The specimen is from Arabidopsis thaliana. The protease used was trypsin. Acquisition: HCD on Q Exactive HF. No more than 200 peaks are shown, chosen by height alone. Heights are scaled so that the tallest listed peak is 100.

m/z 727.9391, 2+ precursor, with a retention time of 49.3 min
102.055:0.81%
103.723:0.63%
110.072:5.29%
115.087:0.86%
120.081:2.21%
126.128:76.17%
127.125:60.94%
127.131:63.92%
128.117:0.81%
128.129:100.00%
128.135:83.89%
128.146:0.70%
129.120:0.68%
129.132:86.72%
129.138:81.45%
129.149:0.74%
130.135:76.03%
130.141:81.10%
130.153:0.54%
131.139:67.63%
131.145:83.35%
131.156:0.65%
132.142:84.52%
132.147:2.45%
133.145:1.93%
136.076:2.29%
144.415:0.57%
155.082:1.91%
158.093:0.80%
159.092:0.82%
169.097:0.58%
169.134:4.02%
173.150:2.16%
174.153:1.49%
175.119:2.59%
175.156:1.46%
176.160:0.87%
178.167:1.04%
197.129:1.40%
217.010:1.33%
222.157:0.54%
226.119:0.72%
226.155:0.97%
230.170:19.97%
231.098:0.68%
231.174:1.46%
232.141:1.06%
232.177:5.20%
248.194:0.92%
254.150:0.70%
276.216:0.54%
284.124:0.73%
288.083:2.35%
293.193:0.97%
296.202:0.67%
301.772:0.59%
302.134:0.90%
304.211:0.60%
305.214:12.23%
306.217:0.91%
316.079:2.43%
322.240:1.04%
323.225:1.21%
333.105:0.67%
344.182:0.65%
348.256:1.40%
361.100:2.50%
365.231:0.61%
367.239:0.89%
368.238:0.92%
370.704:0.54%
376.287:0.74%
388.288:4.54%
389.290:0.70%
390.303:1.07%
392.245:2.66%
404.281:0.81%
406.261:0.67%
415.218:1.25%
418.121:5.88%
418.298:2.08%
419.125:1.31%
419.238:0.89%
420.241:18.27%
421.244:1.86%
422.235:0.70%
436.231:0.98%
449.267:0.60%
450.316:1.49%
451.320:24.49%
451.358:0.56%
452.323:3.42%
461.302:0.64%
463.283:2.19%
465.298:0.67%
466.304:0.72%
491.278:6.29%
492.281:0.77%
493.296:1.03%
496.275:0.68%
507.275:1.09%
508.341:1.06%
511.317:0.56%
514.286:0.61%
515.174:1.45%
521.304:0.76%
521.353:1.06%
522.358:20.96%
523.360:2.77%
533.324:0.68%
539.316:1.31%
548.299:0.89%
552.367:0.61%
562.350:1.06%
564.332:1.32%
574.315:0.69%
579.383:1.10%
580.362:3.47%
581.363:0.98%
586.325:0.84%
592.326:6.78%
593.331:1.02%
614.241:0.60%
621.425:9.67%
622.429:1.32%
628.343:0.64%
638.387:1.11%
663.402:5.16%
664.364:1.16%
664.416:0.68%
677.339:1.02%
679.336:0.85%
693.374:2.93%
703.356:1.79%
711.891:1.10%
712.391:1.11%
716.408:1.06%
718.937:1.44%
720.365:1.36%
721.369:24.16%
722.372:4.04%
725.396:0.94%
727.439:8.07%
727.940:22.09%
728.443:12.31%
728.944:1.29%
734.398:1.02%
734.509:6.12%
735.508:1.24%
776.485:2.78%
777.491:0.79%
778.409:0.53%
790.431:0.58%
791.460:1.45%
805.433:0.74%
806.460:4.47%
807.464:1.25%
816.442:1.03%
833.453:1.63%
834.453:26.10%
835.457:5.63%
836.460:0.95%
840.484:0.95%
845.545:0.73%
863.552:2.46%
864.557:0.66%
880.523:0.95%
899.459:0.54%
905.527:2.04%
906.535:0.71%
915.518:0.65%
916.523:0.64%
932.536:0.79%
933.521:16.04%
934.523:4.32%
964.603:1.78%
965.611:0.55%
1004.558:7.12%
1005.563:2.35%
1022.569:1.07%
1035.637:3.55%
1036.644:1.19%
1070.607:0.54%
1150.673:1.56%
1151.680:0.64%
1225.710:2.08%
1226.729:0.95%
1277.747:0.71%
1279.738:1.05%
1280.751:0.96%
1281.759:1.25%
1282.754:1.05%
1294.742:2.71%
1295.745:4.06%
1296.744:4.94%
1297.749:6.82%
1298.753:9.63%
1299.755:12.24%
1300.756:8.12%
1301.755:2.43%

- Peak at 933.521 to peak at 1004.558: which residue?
  Taking the difference yields 71.037, in agreement with alanine (A), residue mass 71.037.

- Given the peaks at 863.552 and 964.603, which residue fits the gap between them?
  With a residue mass of 101.048, threonine (T) matches the gap of 101.051.

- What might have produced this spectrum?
  [TMTpro]-DATELVAK[TMTpro]
Certainty: confident, 99%

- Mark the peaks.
  - y_1, 451.32
- y_2, 522.36
- y_3, 621.43
- y_4, 734.51
- y_5, 863.55
- y_6, 964.60
- y_7, 1035.64
- b_1, 420.24
- b_2, 491.28
- b_3, 592.33
- b_4, 721.37
- b_5, 834.45
- b_6, 933.52
- b_7, 1004.56
- y_5-18, 845.55
- b_3-18, 574.32
- b_4-18, 703.36
- b_5-18, 816.44
- b_6-18, 915.52
- a_1, 392.25
- a_2, 463.28
- a_3, 564.33
- a_4, 693.37
- a_5, 806.46
- a_6, 905.53
- p-18^2+, 718.94
- p^2+, 727.94
- internal-TE, 231.10
- internal-ATE-18, 284.12
- internal-ATE, 302.13
- internal-TEL, 344.18
- internal-ATEL, 415.22
- immonium E, 102.06
- cleaved tag, 305.21
- reporter ion, 126.13
- reporter ion, 127.13
- reporter ion, 127.13
- reporter ion, 128.13
- reporter ion, 128.14
- reporter ion, 129.13
- reporter ion, 129.14
- reporter ion, 130.14
- reporter ion, 130.14
- reporter ion, 131.14
- reporter ion, 131.15
- reporter ion, 132.14
- reporter ion, 132.15
- reporter ion, 133.15
- cleaved tag isotope, 306.22
- b_1 isotope, 421.24
- y_1 isotope, 452.32
- b_2 isotope, 492.28
- y_2 isotope, 523.36
- b_3 isotope, 593.33
- y_3 isotope, 622.43
- b_4 isotope, 722.37
- p^2+ isotope, 728.44
- p^2+ 2nd isotope, 728.94
- y_4 isotope, 735.51
- a_5 isotope, 807.46
- b_5 isotope, 835.46
- b_5 2nd isotope, 836.46
- y_5 isotope, 864.56
- a_6 isotope, 906.54
- b_6-18 isotope, 916.52
- b_6 isotope, 934.52
- y_6 isotope, 965.61
- b_7 isotope, 1005.56
- y_7 isotope, 1036.64

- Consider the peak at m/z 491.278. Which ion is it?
  The signal at m/z 491.278 corresponds to b_2, namely the first 2 residues (DA), charge 1+.

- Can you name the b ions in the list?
  b1, b2, b3, b4, b5, b6 and b7.